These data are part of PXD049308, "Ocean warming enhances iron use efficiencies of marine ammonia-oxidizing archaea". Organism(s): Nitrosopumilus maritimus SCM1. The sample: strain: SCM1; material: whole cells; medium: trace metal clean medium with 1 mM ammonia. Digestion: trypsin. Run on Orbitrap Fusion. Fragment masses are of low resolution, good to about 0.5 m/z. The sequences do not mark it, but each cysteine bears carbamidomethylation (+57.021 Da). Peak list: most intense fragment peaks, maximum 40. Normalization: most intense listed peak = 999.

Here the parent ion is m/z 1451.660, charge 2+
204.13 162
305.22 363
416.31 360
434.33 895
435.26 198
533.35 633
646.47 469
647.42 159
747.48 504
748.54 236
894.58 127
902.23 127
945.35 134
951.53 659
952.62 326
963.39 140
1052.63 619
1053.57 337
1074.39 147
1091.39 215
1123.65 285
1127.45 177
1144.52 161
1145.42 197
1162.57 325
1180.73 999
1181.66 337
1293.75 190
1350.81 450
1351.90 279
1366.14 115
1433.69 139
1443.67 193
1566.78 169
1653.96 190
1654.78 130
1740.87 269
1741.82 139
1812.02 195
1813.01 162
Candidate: TAQGTCDDNQASSDTGLGATGFTLVETGK
Confidence in the match: high
Elemental formula: C117H188N34O50S
Matched intensity: 95%
Bond coverage: 18 of 28
Protein: Uncharacterized protein (Nmar_1201, A9A5U2)
Protein's organism: Nitrosopumilus maritimus
Observed mass: 2901.305 Da
Order not fixed by the main ion series: T1-N9, D14-T15, G28-K29
Peak assignments:
204.13 162 y2
305.22 363 y3
416.31 360 y4-18
434.33 895 y4
435.26 198 y4+i
533.35 633 y5
646.47 469 y6
647.42 159 y6+i
747.48 504 y7
748.54 236 y7+i
894.58 127 y8
902.23 127 unknown
945.35 134 b9-18
951.53 659 y9
952.62 326 y9+i
963.39 140 b9
1052.63 619 y10
1053.57 337 y10+i
1074.39 147 b10-17
1091.39 215 b10
1123.65 285 y11
1127.45 177 unknown
1144.52 161 b11-18
1145.42 197 b11-17
1162.57 325 b11
1180.73 999 y12
1181.66 337 y12+i
1293.75 190 y13
1350.81 450 y14
1351.90 279 y14+i
1366.14 115 unknown
1433.69 139 b14-18 or y15-18
1443.67 193 unknown
1566.78 169 y16
1653.96 190 y17
1654.78 130 y17+i
1740.87 269 y18
1741.82 139 y18+i
1812.02 195 y19
1813.01 162 y19+i